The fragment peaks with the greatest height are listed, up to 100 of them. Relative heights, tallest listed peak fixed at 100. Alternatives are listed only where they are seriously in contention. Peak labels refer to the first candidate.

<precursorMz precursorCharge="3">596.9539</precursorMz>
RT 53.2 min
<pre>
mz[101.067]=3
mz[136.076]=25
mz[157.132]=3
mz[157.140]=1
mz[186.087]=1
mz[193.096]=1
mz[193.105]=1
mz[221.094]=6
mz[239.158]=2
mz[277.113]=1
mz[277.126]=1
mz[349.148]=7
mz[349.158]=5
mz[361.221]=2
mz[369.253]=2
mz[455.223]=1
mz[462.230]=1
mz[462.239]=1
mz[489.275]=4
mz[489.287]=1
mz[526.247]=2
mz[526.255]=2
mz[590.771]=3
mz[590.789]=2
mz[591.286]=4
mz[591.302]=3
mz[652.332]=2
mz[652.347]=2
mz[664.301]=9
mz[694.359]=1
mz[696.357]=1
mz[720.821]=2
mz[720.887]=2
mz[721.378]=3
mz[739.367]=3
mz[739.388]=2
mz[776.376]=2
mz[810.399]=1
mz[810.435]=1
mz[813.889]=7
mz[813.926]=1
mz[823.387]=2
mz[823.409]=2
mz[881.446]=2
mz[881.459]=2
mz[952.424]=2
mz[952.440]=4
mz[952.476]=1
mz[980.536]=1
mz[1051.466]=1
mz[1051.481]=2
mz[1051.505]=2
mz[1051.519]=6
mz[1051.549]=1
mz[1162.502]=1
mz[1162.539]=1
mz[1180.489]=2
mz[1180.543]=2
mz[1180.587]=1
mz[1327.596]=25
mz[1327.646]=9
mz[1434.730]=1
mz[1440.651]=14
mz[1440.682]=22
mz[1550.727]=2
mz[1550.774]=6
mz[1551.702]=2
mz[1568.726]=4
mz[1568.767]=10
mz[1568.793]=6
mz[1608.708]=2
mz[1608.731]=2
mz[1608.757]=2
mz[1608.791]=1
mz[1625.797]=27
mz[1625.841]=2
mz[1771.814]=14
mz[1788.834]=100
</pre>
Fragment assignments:
y5: 694.359
y6 +E: 823.387
y7 +E: 952.440
y8 +V: 1051.505
y8^2+: 526.255
y9 +E: 1180.543
y9^2+: 590.771
y10 +F: 1327.596
y10^2+: 664.301
y11 +L: 1440.682
y12 +Q: 1568.767
y13 +G: 1625.797
b2 +YG: 221.094
b3 +Q: 349.148
b4 +L: 462.239
y9-H2O: 1162.539
y12-H2O: 1550.727
y12-NH3: 1551.702
y12-NH3^2+: 776.376
y13-NH3: 1608.757
a2: 193.096
p-NH3^3+: 591.286
p: 1788.834
Y immonium: 136.076
First choice: YGQLFEVEEDEFKR (secure, 99%)
Mods: none | Molecular formula: C81H117N19O27 | Precursor error: +1.8 ppm | Cleavages seen: 9 of 13 | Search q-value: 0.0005 | From protein: Vicilin Pis v 3.0101 (LOC107930549, A0A1U8LWA0) | Species: Gossypium hirsutum | Measured neutral mass: 1787.840 Da

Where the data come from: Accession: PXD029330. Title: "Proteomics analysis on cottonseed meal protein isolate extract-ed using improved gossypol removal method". Sample species: Gossypium hirsutum. Alkaline protein extraction and acid precipitation, then 0.34 M phosphoric acid in 95% ethanol gossypol removal. Filter-based trypsin digestion. Nano-LC C18, 75 min gradient, TripleTOF 6600 data-dependent acquisition, top 30 precursors. Experimental condition: material: cottonseed meal protein isolate; treatment: gossypol removal (phosphoric acid in ethanol). Peptides were produced with trypsin as the protease. Acquisition was done on TripleTOF 6600.